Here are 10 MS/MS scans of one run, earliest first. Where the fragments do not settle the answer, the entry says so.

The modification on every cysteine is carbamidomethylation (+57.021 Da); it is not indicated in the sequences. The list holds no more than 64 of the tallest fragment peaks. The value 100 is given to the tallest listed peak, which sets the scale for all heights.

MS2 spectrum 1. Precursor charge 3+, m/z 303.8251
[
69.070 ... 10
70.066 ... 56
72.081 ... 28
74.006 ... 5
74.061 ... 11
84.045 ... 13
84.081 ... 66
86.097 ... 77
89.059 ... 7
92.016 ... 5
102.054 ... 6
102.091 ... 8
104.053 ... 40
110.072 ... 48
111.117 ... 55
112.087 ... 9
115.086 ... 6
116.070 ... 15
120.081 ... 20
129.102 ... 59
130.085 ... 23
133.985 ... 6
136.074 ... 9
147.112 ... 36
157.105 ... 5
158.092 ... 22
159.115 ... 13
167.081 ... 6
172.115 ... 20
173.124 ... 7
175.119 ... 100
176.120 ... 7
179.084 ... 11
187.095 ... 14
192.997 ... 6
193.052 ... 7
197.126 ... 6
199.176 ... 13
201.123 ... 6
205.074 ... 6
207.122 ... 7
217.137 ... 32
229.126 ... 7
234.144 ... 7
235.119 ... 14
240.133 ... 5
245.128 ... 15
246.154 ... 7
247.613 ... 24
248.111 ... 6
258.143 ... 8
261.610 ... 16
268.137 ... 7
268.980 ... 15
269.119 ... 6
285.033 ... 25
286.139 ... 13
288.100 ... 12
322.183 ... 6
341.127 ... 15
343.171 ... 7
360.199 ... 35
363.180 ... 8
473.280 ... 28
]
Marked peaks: none made
Best hit: no reliable match

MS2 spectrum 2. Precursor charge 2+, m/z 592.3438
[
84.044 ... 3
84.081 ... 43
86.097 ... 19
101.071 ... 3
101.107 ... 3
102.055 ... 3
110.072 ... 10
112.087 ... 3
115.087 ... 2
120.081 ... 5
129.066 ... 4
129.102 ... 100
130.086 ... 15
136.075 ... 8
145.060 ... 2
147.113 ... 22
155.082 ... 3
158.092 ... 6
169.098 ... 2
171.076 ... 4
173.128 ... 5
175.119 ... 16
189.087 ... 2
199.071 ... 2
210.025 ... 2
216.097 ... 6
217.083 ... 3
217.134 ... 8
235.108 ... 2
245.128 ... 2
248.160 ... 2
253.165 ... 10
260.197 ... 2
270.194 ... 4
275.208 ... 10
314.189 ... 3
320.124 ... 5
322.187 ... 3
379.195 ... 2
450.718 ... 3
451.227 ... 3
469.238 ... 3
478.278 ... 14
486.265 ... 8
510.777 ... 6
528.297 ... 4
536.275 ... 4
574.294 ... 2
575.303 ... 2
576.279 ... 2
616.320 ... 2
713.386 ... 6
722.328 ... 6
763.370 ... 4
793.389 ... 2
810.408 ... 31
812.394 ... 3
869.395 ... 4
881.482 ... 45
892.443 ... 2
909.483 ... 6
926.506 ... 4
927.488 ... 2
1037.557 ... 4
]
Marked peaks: 84.044 (immonium E-18) | 84.081 (immonium K-17) | 86.097 (immonium L/I) | 101.107 (immonium K) | 102.055 (immonium E) | 112.087 (immonium R-17) | 129.102 (y1-18) | 130.086 (y1-17) | 147.113 (y1) | 253.165 (b2-17) | 270.194 (b2) | 275.208 (y2) | 469.238 (b4-17) | 486.265 (b4) | 510.777 (b9-17(2+)) | 793.389 (b7-17) | 810.408 (b7) | 881.482 (a8) | 892.443 (b8-17) | 909.483 (b8)
Best hit: LRSEID[Dehydrated]NVKK
Assignment confidence: fair
Lower-ranked matches: none in contention

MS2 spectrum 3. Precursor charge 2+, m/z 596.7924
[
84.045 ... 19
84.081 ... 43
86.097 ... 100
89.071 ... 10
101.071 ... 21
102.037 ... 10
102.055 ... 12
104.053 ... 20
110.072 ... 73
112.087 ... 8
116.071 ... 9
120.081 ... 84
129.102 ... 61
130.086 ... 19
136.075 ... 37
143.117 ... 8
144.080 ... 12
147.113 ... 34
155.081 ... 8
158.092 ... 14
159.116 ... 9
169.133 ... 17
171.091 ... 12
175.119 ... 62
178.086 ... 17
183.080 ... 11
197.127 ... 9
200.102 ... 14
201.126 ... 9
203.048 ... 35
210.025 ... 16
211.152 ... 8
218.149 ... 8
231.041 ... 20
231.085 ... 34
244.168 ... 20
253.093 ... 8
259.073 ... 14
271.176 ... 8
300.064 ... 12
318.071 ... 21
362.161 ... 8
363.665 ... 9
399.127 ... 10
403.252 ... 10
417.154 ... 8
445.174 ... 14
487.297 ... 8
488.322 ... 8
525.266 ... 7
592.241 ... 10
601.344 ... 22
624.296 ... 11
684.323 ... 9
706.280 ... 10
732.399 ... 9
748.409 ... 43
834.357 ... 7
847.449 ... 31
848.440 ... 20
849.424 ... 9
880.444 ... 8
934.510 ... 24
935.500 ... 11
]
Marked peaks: 84.045 (immonium Q-17) | 86.097 (immonium L/I) | 101.071 (immonium Q) | 104.053 (immonium M) | 112.087 (immonium R-17) | 120.081 (immonium F) | 158.092 (y1-17) | 175.119 (y1) | 259.073 (b2) | 271.176 (y2-17) | 445.174 (b4) | 487.297 (y4) | 592.241 (b5) | 601.344 (y5) | 706.280 (b6) | 748.409 (y6) | 934.510 (y8)
Best hit: M[Oxidation]E[Dehydrated]SVFNQAIR
Assignment confidence: good
Lower-ranked matches: none in contention
Calculated monoisotopic mass: 1191.5706 Da | Matched intensity: 38% | Cleavages seen: 5 of 9

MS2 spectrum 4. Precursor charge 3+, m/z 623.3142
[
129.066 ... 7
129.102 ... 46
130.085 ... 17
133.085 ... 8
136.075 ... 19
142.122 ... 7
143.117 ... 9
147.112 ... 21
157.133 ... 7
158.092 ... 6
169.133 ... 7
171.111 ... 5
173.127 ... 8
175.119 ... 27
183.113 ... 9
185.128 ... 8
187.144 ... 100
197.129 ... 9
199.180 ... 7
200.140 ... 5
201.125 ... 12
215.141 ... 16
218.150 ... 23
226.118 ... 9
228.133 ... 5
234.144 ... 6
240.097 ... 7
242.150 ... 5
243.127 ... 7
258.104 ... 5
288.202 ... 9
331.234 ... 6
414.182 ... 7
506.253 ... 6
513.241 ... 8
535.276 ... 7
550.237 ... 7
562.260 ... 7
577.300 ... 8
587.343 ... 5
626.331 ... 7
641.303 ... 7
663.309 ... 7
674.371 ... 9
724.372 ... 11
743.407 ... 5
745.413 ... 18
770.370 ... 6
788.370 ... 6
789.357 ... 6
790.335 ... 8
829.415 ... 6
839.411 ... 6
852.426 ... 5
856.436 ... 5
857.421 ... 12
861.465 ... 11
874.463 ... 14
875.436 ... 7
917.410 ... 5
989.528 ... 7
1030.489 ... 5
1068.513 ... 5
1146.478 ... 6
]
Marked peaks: 158.092 (y1-17) | 175.119 (y1) | 197.129 (b2-64) | 288.202 (y2) | 513.241 (b5-18) | 562.260 (b11(2+)) | 587.343 (y5) | 626.331 (b6-18) | 641.303 (b13(2+)) | 674.371 (y6) | 745.413 (y7) | 839.411 (b9-18) | 852.426 (y17-17(2+)) | 856.436 (y8-18) | 857.421 (b9) | 874.463 (y8)
Best hit: M[Oxidation]LQAALS[Dehydrated]GSHEASGEILR
Assignment confidence: speculative
Lower-ranked matches: M[Oxidation]LQAALSGS[Dehydrated]HEASGEILR (speculative)
Localization is not certain.

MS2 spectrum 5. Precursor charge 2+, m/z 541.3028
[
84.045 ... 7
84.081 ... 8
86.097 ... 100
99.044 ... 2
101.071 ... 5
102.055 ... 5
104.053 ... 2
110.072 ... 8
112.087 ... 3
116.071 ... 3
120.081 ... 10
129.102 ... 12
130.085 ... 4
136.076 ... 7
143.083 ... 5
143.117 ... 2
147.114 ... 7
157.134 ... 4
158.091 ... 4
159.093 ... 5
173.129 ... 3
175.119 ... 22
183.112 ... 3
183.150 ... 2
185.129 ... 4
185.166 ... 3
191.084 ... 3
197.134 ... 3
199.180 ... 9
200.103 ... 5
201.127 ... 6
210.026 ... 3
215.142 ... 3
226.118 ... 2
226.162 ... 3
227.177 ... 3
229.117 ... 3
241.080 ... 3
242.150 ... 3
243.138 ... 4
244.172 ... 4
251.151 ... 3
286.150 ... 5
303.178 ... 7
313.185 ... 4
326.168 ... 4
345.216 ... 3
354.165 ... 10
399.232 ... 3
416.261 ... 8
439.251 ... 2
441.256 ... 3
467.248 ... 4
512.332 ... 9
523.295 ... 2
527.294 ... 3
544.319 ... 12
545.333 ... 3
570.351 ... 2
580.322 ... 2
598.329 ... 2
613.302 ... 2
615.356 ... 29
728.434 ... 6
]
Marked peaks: 84.045 (a1) | 86.097 (immonium L/I) | 101.071 (immonium Q) | 102.055 (immonium E) | 112.087 (immonium R-17) | 157.134 (int(LA-28)) | 158.091 (y1-17) | 175.119 (y1) | 185.129 (int(LA)) | 199.180 (int(LL-28)) | 200.103 (int(AQ)) | 227.177 (int(LL)) | 241.080 (b2) | 242.150 (int(QI)) | 286.150 (y2-17) | 303.178 (y2) | 313.185 (int(LAQ)) | 326.168 (a3) | 354.165 (b3) | 399.232 (y3-17) | 416.261 (y3) | 439.251 (a4) | 467.248 (b4) | 527.294 (y4-17) | 544.319 (y4) | 598.329 (y5-17) | 615.356 (y5) | 728.434 (y6)
Best hit: [Glu->pyro-Glu]-EELLAQIQR
Assignment confidence: fair
Lower-ranked matches: none in contention

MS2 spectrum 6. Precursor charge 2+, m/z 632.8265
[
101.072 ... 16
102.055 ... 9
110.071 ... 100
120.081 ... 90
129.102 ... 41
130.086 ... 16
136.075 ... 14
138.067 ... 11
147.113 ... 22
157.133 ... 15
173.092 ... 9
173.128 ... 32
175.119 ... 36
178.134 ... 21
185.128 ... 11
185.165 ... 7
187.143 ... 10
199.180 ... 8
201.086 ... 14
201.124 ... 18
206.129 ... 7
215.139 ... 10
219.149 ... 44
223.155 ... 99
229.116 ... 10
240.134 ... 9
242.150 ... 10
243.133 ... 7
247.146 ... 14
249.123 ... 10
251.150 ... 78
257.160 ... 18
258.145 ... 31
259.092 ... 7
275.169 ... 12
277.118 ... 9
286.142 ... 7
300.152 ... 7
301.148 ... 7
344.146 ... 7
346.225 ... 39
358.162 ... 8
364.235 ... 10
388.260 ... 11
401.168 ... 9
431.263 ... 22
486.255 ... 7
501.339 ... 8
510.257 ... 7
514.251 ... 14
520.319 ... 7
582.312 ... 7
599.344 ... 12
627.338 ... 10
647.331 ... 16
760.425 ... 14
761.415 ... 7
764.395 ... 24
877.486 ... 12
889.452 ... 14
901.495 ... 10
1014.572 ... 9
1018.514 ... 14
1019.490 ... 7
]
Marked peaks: 102.055 (immonium E) | 120.081 (immonium F) | 175.119 (y1) | 219.149 (a2) | 247.146 (b2) | 301.148 (y2-17) | 431.263 (y3) | 647.331 (y5) | 760.425 (y6) | 889.452 (y7) | 1018.514 (y8)
Best hit: VFEELTDIE[Methyl]R
Assignment confidence: fair
Lower-ranked matches: none in contention

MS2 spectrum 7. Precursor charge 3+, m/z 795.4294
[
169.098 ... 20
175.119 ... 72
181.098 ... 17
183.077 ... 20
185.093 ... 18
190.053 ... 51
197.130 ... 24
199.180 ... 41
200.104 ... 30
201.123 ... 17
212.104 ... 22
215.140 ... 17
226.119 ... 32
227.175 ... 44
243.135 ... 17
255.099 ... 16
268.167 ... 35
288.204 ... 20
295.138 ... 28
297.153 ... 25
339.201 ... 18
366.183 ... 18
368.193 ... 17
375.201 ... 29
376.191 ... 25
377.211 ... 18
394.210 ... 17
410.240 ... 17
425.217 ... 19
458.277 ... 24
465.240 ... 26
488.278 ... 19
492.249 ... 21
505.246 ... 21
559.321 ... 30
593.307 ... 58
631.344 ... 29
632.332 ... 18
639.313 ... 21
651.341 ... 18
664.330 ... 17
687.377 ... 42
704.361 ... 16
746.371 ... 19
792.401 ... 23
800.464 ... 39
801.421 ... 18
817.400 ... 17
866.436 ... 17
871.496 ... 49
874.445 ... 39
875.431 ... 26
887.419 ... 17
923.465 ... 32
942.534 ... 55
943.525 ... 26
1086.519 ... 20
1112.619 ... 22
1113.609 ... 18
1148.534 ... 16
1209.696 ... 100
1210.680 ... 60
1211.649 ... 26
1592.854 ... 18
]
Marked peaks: 175.119 (y1) | 183.077 (b2-17) | 200.104 (b2) | 212.104 (int(PGG)) | 226.119 (int(PAG)) | 268.167 (int(PGL)) | 297.153 (b3) | 339.201 (int(APGL)) | 368.193 (b4) | 375.201 (y3) | 394.210 (int(PAGPA)) | 410.240 (int(PGLAA)) | 425.217 (b5) | 488.278 (y4) | 505.246 (b6-17) | 559.321 (y5) | 593.307 (b7) | 664.330 (b8) | 687.377 (y6) | 792.401 (b9) | 800.464 (y7) | 871.496 (y8) | 942.534 (y9) | 1086.519 (b13-18) | 1209.696 (y12) | 1592.854 (y17)
Best hit: AQPAGPAAQPGGTAPGLAALQALGE[Methyl]R
Assignment confidence: good
Lower-ranked matches: none in contention
Calculated monoisotopic mass: 2383.2608 Da | Matched intensity: 48% | Cleavages seen: 16 of 25

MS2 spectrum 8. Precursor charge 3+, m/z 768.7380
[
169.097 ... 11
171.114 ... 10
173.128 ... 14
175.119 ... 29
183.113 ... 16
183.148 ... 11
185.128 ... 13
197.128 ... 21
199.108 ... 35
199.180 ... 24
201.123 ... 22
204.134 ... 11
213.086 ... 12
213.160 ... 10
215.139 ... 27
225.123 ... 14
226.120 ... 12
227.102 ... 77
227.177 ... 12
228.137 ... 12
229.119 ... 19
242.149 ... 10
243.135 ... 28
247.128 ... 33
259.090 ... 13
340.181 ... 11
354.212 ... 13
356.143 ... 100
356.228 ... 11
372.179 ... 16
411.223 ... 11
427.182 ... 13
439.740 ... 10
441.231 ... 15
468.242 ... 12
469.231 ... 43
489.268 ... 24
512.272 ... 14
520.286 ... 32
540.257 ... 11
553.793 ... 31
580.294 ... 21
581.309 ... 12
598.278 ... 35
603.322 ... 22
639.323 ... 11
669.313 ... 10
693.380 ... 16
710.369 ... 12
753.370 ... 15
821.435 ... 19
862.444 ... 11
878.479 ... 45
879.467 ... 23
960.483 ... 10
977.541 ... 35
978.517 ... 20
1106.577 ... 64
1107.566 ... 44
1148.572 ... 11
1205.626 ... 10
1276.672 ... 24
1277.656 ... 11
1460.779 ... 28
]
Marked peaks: 169.097 (b2-17) | 229.119 (y2-18) | 247.128 (y2) | 340.181 (int(PEL)) | 354.212 (b4) | 356.143 (int(PEE)) | 411.223 (b8(2+)) | 427.182 (int(APEE)) | 439.740 (b9(2+)) | 468.242 (int(PELQ)) | 489.268 (b10(2+)) | 553.793 (b11(2+)) | 580.294 (b6) | 603.322 (b12(2+)) | 693.380 (b7) | 821.435 (b8) | 878.479 (b9) | 977.541 (b10) | 1106.577 (b11) | 1205.626 (b12) | 1276.672 (b13) | 1460.779 (b15)
Best hit: KGPAPELQGVEVALAPEELELD
Assignment confidence: good
Lower-ranked matches: none in contention
Calculated monoisotopic mass: 2303.1897 Da | Matched intensity: 42% | Cleavages seen: 11 of 21 | Peptide ends: one end was not made by the enzyme

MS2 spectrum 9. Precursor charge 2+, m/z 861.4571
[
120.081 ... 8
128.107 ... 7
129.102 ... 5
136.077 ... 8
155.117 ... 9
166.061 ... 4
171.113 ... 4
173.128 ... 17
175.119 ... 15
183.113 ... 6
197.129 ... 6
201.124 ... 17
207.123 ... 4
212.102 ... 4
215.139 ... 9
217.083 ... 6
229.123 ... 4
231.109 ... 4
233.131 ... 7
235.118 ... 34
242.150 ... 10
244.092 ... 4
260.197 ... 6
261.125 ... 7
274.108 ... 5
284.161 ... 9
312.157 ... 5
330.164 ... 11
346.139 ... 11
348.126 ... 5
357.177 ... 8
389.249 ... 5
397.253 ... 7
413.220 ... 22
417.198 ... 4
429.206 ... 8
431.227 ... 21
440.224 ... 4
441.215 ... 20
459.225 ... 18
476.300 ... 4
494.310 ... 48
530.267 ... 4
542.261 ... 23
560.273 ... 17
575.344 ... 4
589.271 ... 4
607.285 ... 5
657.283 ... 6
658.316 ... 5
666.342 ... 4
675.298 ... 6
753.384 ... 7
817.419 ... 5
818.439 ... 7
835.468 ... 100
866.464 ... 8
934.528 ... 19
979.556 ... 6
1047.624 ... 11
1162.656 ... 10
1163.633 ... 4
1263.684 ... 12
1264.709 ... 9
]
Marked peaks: 120.081 (immonium F) | 136.077 (immonium Y) | 173.128 (int(SI-28)) | 175.119 (y1) | 183.113 (int(SI-18)) | 197.129 (int(VP)) | 201.124 (int(SI)) | 215.139 (int(IT)) | 217.083 (int(TD)) | 231.109 (a2) | 261.125 (int(PY)) | 312.157 (int(ITD-18)) | 330.164 (int(ITD)) | 346.139 (b3) | 389.249 (y3) | 417.198 (int(SITD)) | 431.227 (a4) | 441.215 (b4-18) | 459.225 (b4) | 542.261 (b5-18) | 560.273 (b5) | 575.344 (y5) | 657.283 (b6-18) | 675.298 (b6) | 818.439 (y7-17) | 835.468 (y7) | 934.528 (y8) | 1047.624 (y9) | 1162.656 (y10) | 1263.684 (y11)
Best hit: [Glu->pyro-Glu]-EFSITDLVPYSVTLR
Assignment confidence: fair
Lower-ranked matches: none in contention

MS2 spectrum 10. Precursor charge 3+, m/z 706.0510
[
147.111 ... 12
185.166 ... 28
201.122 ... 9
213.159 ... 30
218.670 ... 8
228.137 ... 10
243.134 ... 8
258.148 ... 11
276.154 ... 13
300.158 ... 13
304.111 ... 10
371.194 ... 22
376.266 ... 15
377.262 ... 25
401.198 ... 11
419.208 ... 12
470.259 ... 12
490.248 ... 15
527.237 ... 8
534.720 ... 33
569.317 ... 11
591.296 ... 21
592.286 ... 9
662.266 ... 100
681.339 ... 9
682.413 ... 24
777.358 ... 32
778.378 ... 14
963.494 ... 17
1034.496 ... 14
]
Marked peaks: 147.111 (y1) | 185.166 (a2) | 201.122 (int(VT)) | 213.159 (b2) | 243.134 (int(LE)) | 258.148 (y2-18) | 276.154 (y2) | 371.194 (int(LEQ)) | 401.198 (y3-18) | 419.208 (y3) | 470.259 (int(VLEQ)) | 490.248 (y4) | 591.296 (y5) | 682.413 (b6) | 777.358 (y7) | 1034.496 (y10)
Best hit: LVLEQVVTSIASVADTAE[Methyl]EK
Assignment confidence: tentative
Lower-ranked matches: none in contention

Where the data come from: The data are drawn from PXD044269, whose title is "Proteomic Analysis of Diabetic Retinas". Taxon: Mus musculus. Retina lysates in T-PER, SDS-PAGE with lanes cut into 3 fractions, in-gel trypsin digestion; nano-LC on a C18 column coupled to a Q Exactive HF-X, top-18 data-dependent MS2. Recorded for this sample: strain: C57BL/6J; material: retina; extract: global proteome (no glycan enrichment). The sample was digested using trypsin. Fragmentation method: HCD.